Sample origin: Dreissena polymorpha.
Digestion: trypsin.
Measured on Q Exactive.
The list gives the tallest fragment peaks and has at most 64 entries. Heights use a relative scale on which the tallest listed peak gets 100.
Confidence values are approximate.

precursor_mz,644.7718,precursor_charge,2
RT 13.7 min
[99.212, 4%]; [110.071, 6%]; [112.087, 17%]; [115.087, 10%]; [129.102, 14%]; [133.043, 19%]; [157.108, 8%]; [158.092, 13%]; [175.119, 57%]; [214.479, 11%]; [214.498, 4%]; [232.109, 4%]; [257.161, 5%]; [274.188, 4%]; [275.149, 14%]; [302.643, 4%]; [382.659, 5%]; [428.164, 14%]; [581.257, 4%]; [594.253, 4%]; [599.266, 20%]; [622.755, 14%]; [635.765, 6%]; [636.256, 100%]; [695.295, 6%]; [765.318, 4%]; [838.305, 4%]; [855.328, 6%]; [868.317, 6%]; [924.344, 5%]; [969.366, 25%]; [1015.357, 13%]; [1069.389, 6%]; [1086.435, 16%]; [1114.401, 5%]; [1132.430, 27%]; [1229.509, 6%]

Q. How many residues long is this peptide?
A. A total of 9 residues.

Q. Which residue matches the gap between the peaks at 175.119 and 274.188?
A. That is a gap of 99.069, so it matches valine (V) (residue mass 99.068).

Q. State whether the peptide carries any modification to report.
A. Yes, specifically carbamidomethylation on C4, carbamidomethylation on C6 and carbamidomethylation on C7.

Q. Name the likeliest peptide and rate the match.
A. {"RYTC[+57.0215]NC[+57.0215]C[+57.0215]VR": "99%"}

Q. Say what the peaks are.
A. 112.087 [immonium R-17]; 133.043 [immonium C(cam)]; 157.108 [y1-18]; 158.092 [y1-17]; 175.119 [y1]; 257.161 [y2-17]; 274.188 [y2]; 428.164 [b6(2+)]; 581.257 [b4]; 594.253 [y4]; 635.765 [prec-18(2+)]; 636.256 [prec-17(2+)]; 695.295 [b5]; 838.305 [b6-17]; 855.328 [b6]; 868.317 [y6]; 969.366 [y7]; 1015.357 [b7]; 1086.435 [a8]; 1114.401 [b8]; 1132.430 [y8]

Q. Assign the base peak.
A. Identity of m/z 636.256: prec-17(2+) - the whole peptide after loss of ammonia.

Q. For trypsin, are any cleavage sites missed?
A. The number of missed sites is 1: after R1.

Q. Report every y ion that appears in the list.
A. y1, y2, y4, y6, y7 and y8.

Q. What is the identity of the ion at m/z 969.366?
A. m/z 969.366 is assigned as y7, that is, the last 7 residues (TCNCCVR), charge 1+.